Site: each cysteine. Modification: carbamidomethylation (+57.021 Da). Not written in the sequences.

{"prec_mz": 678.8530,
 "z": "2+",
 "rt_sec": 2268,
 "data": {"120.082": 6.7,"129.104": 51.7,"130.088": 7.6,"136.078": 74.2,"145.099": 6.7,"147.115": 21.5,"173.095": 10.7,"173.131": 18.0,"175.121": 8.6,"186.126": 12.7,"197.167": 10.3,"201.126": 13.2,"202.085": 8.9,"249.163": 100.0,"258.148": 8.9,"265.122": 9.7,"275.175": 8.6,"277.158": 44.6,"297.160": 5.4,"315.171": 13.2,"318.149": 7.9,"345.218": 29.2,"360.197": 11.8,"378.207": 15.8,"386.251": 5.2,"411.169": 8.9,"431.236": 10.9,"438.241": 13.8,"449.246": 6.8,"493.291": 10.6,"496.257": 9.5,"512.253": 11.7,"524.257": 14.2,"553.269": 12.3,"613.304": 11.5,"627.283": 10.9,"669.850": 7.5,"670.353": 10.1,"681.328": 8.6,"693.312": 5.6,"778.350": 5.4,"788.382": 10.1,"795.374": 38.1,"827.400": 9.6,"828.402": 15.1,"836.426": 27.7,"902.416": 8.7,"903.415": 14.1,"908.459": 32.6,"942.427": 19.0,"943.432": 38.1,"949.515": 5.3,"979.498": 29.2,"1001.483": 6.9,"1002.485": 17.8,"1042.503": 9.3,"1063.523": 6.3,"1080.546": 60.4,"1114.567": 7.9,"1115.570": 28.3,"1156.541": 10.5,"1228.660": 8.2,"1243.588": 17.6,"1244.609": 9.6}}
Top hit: IYTALNQDYQK
Confidence in the match: 99%
Close rivals: nothing close
Elemental formula: C61H93N15O20
Error: +14.2 ppm
Bond coverage: 9 of 10
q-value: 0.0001
From protein: PBP1A family penicillin-binding protein (RAK27_15570, A0AAW9JZI9)
Location: 324-334
Taxon: Carnobacterium maltaromaticum
Measured neutral mass: 1355.691 Da
Order taken from the database: I1-Y2
Peak annotations: a2 (249.16), imm(Y) (136.08), y9 (1080.55), y1-H2O (129.10), b2 (277.16), y6 (795.37), y7 (908.46), y8 (979.50), y1 (147.12), b3 (378.21), y3 (438.24), y4 (553.27), b3-H2O (360.20), y10-H2O++ (613.30), b4-H2O (431.24), int(TA) (173.10), precursor-H2O++ 13C (670.35), int(YT) (265.12), y2-NH3 (258.15), y5 (681.33), y2 (275.18), y1-NH3 (130.09), precursor-H2O++ (669.85), b4 (449.25), int(TA-CO) (145.10), y9-NH3 (1063.52), y6-NH3 (778.35)
Likely also present: LSNVDSIDYSSR, charge 2, m/z 678.33; its peaks: y1 (175.12), b2 (201.13), b3 (315.17), y4 (512.25), y5 (627.28), y7 (827.40), y8 (942.43)

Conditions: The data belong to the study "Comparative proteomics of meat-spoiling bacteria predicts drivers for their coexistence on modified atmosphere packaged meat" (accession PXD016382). Conditions of this sample: material: bacterial cells; medium: meat simulation medium; time: exponential growth phase. Proteins were proteolysed with trypsin. Mass spectrometer: Q Exactive HF-X. Fragmentation method: HCD.